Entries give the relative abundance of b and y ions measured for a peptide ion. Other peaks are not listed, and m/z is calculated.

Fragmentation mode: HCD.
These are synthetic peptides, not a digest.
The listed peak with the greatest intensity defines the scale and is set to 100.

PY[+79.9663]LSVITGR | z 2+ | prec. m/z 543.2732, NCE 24
Masse 175.119, Int. 10 = y1
Masse 232.140, Int. 12 = y2
Masse 333.188, Int. 39 = y3
Masse 341.090, Int. 100 = b2
Masse 446.272, Int. 61 = y4
Masse 454.174, Int. 48 = b3
Masse 541.206, Int. 24 = b4
Masse 545.341, Int. 26 = y5
Masse 632.373, Int. 69 = y6
Masse 640.274, Int. 28 = b5
Masse 745.457, Int. 95 = y7
Masse 753.358, Int. 20 = b6
Masse 854.406, Int. 6 = b7
Masse 911.427, Int. 2 = b8
Masse 988.486, Int. 32 = y8

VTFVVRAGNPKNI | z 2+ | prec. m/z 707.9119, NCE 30
Masse 201.123, Int. 24 = b2
Masse 246.145, Int. 19 = y2
Masse 348.192, Int. 10 = b3
Masse 374.240, Int. 4 = y3
Masse 447.260, Int. 11 = b4
Masse 471.293, Int. 34 = y4
Masse 472.769, Int. 4 = b9++
Masse 585.336, Int. 12 = y5
Masse 607.854, Int. 13 = y11++
Masse 642.357, Int. 69 = y6
Masse 658.378, Int. 14 = y12++
Masse 702.430, Int. 12 = b6
Masse 773.467, Int. 4 = b7
Masse 830.488, Int. 10 = b8
Masse 869.495, Int. 13 = y8
Masse 944.531, Int. 100 = b9
Masse 968.564, Int. 18 = y9
Masse 1067.632, Int. 7 = y10
Masse 1169.679, Int. 21 = b11
Masse 1214.700, Int. 12 = y11

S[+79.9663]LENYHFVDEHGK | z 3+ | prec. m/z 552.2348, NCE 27
Masse 147.113, Int. 2 = y1
Masse 204.134, Int. 6 = y2
Masse 281.090, Int. 2 = b2
Masse 341.193, Int. 5 = y3
Masse 410.132, Int. 1 = b3
Masse 416.203, Int. 2 = y7++
Masse 470.236, Int. 8 = y4
Masse 484.733, Int. 11 = y8++
Masse 566.265, Int. 11 = y9++
Masse 585.263, Int. 11 = y5
Masse 623.286, Int. 38 = y10++
Masse 684.331, Int. 10 = y6
Masse 687.807, Int. 100 = y11++
Masse 744.349, Int. 32 = y12++
Masse 831.400, Int. 13 = y7
Masse 968.458, Int. 6 = y8

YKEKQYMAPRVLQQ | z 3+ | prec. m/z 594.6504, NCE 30
Masse 147.076, Int. 57 = y1
Masse 275.135, Int. 10 = y2
Masse 292.166, Int. 20 = b2
Masse 339.184, Int. 4 = b5++
Masse 370.724, Int. 4 = y6++
Masse 388.219, Int. 1 = y3
Masse 420.716, Int. 12 = b6++
Masse 421.208, Int. 14 = b3
Masse 486.236, Int. 20 = b7++
Masse 521.755, Int. 17 = b8++
Masse 549.303, Int. 8 = b4
Masse 643.389, Int. 1 = y5
Masse 648.332, Int. 9 = b10++
Masse 677.362, Int. 11 = b5
Masse 681.372, Int. 3 = y11++
Masse 697.866, Int. 13 = b11++
Masse 740.441, Int. 61 = y6
Masse 745.893, Int. 11 = y12++
Masse 754.408, Int. 79 = b12++
Masse 809.940, Int. 16 = y13++
Masse 811.478, Int. 26 = y7
Masse 818.437, Int. 100 = b13++
Masse 840.425, Int. 8 = b6
Masse 942.519, Int. 8 = y8
Masse 971.466, Int. 6 = b7
Masse 1042.503, Int. 8 = b8
Masse 1105.582, Int. 4 = y9
Masse 1233.641, Int. 1 = y10

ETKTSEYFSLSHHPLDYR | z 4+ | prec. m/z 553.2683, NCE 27
Masse 332.177, Int. 16 = y5++
Masse 338.182, Int. 47 = y2
Masse 379.865, Int. 2 = y9+++
Masse 400.706, Int. 5 = y6++
Masse 408.876, Int. 13 = y10+++
Masse 453.209, Int. 3 = y3
Masse 457.898, Int. 21 = y11+++
Masse 469.236, Int. 10 = y7++
Masse 512.253, Int. 9 = y12+++
Masse 512.752, Int. 26 = y8++
Masse 547.272, Int. 4 = b5
Masse 566.293, Int. 2 = y4
Masse 569.294, Int. 24 = y9++
Masse 612.810, Int. 100 = y10++
Masse 617.960, Int. 2 = y15+++
Masse 624.964, Int. 2 = b16+++
Masse 660.659, Int. 3 = y16+++
Masse 663.346, Int. 26 = y5
Masse 676.315, Int. 12 = b6
Masse 686.344, Int. 50 = y11++
Masse 694.341, Int. 2 = y17+++
Masse 767.875, Int. 9 = y12++
Masse 774.360, Int. 2 = b13++
Masse 800.405, Int. 12 = y6
Masse 839.378, Int. 13 = b7
Masse 986.447, Int. 2 = b8

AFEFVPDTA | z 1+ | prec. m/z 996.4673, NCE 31
Masse 191.103, Int. 10 = y2
Masse 219.113, Int. 60 = b2
Masse 306.130, Int. 5 = y3
Masse 348.155, Int. 100 = b3
Masse 403.182, Int. 89 = y4
Masse 495.224, Int. 45 = b4
Masse 502.251, Int. 8 = y5
Masse 594.292, Int. 7 = b5

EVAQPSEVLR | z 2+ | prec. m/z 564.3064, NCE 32
Masse 175.119, Int. 6 = y1
Masse 229.118, Int. 10 = b2
Masse 288.203, Int. 2 = y2
Masse 300.155, Int. 3 = b3
Masse 350.703, Int. 10 = y6++
Masse 387.271, Int. 3 = y3
Masse 428.214, Int. 1 = b4
Masse 516.314, Int. 2 = y4
Masse 603.346, Int. 5 = y5
Masse 700.399, Int. 100 = y6
Masse 828.457, Int. 6 = y7
Masse 899.495, Int. 21 = y8

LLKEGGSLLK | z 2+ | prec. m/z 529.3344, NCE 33
Masse 147.113, Int. 35 = y1
Masse 227.175, Int. 14 = b2
Masse 260.197, Int. 18 = y2
Masse 355.270, Int. 3 = b3
Masse 373.281, Int. 4 = y3
Masse 416.250, Int. 79 = y8++
Masse 460.313, Int. 2 = y4
Masse 472.792, Int. 27 = y9++
Masse 484.313, Int. 11 = b4
Masse 517.334, Int. 5 = y5
Masse 541.334, Int. 1 = b5
Masse 574.356, Int. 49 = y6
Masse 685.388, Int. 44 = b7
Masse 703.398, Int. 100 = y7
Masse 798.472, Int. 12 = b8
Masse 831.493, Int. 94 = y8
Masse 911.556, Int. 3 = b9
Masse 944.578, Int. 14 = y9

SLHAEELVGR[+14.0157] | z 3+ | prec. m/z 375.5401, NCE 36
Masse 173.116, Int. 3 = y3++
Masse 189.135, Int. 40 = y1
Masse 246.156, Int. 93 = y2
Masse 269.635, Int. 1 = b5++
Masse 338.182, Int. 56 = b3
Masse 345.224, Int. 100 = y3
Masse 409.219, Int. 30 = b4
Masse 458.309, Int. 16 = y4
Masse 538.262, Int. 27 = b5
Masse 587.351, Int. 2 = y5
Masse 667.305, Int. 16 = b6
Masse 787.431, Int. 2 = y7

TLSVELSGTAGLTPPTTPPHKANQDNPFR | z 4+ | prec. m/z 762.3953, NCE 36
Masse 175.119, Int. 26 = y1
Masse 215.139, Int. 43 = b2
Masse 302.171, Int. 10 = b3
Masse 401.239, Int. 4 = b4
Masse 419.240, Int. 15 = y3
Masse 530.282, Int. 6 = b5
Masse 533.283, Int. 54 = y4
Masse 545.275, Int. 11 = y9++
Masse 573.957, Int. 8 = y15+++
Masse 606.308, Int. 31 = y16+++
Masse 613.805, Int. 17 = y10++
Masse 648.310, Int. 8 = y5
Masse 662.331, Int. 19 = y11++
Masse 710.858, Int. 100 = y12++
Masse 761.381, Int. 13 = y13++
Masse 776.369, Int. 7 = y6
Masse 811.905, Int. 6 = y14++
Masse 860.432, Int. 40 = y15++
Masse 890.411, Int. 16 = y7
Masse 908.958, Int. 73 = y16++
Masse 959.482, Int. 8 = y17++
Masse 961.449, Int. 32 = y8
Masse 1016.526, Int. 6 = b11
Masse 1044.535, Int. 3 = y19++
Masse 1089.544, Int. 16 = y9
Masse 1226.603, Int. 8 = y10
Masse 1323.655, Int. 18 = y11
Masse 1420.708, Int. 33 = y12
Masse 1622.803, Int. 4 = y14
Masse 1719.856, Int. 4 = y15
Masse 1816.909, Int. 3 = y16